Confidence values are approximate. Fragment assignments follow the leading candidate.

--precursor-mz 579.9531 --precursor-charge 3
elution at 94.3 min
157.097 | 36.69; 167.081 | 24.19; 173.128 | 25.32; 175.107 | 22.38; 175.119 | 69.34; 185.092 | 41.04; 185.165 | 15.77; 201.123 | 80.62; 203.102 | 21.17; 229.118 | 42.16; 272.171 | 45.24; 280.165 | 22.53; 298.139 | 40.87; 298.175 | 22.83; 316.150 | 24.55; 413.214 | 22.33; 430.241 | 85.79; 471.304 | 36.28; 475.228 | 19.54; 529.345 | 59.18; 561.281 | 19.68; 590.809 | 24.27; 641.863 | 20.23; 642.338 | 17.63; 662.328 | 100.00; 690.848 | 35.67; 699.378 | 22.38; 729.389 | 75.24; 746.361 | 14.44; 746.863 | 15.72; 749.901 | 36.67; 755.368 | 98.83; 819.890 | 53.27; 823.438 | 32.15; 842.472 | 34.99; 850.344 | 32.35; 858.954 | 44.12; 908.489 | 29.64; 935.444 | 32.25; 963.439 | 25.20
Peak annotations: [(175.119, "y1 +R"), (430.241, "y4 +PGT"), (561.281, "y5 +M"), (662.328, "y6 +T"), (690.848, "y13²⁺"), (755.368, "y14²⁺ +E"), (819.890, "y15²⁺ +E"), (229.118, "b2 +VE"), (963.439, "b9"), (413.214, "y4-NH3"), (746.361, "y14-H2O²⁺"), (746.863, "y14-NH3²⁺"), (201.123, "a2"), (935.444, "a9"), (157.097, "GV internal")]
Potential peptides:
  VEEAEGVNLITMPGTR with a sodium ion in place of a proton (+21.982 Da) (unlocalised): 90%
Source protein: Oligopeptide/dipeptide ABC transporter, periplasmic substrate-binding protein (SPO3774, Q5LLZ1) | Taxon: Ruegeria pomeroyi | Observed mass: 1736.837 Da

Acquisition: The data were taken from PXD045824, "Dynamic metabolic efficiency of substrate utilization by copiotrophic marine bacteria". The study's record names Alteromonas macleodii and Ruegeria pomeroyi DSS-3. The sample: strain: DSS-3; material: cells; medium: acetate. Proteins were cut into peptides with trypsin. The peptides were measured on Orbitrap Fusion.